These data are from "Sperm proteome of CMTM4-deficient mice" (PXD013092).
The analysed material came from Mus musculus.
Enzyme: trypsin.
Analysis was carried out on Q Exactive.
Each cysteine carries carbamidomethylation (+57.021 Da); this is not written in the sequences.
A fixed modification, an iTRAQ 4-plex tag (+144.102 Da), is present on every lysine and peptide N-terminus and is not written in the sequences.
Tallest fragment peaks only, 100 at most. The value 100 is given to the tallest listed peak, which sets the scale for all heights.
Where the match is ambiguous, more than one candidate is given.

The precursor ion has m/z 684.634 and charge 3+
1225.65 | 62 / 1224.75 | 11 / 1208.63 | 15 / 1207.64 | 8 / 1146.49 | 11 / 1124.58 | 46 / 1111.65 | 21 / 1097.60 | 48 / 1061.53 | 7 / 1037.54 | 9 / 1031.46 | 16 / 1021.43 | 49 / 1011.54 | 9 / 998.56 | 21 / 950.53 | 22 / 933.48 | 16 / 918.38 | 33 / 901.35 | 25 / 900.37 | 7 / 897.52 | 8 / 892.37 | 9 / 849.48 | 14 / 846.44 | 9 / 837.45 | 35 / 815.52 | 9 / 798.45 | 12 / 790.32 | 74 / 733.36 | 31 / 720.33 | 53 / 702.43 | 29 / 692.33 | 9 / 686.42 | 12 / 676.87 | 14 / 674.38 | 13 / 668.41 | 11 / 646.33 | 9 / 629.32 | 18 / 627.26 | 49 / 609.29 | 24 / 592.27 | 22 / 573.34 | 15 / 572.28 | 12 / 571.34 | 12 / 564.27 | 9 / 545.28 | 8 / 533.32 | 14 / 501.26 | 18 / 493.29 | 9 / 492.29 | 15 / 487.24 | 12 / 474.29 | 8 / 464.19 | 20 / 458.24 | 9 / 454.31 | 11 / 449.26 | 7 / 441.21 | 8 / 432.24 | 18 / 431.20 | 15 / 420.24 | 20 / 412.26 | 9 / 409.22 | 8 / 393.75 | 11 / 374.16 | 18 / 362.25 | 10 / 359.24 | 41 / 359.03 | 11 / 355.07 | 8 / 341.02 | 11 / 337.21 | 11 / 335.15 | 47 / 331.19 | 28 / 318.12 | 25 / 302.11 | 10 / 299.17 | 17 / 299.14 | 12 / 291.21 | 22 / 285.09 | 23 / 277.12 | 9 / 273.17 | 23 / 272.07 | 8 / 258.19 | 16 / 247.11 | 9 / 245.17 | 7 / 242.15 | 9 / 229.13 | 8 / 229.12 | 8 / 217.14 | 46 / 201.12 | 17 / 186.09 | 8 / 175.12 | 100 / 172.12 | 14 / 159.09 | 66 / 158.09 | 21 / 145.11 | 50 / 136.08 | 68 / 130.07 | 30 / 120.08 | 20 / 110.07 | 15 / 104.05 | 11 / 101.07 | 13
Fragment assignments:
immonium Q: 101.07
immonium Y: 136.08
cleaved tag: 145.11
y1-NH3: 158.09
immonium W: 159.09
y1: 175.12
y2-NH3: 318.12
b1: 331.19
y2: 335.15
b2: 432.24
y3: 464.19
a3: 564.27
b3: 592.27
y4: 627.26
a4: 692.33
b4: 720.33
y5: 790.32
y6-H2O: 900.37
y6-NH3: 901.35
y6: 918.38
b6: 1021.43
y7: 1031.46
y8: 1146.49
Sequence: WTCQWDLQYYECR - 99%
Chemical formula: C89[13C]3H126N23[15N]O26S2 | Monoisotopic mass: 2050.8788 Da | Explained intensity: 40% | Backbone bonds with an ion: 12 of 12 | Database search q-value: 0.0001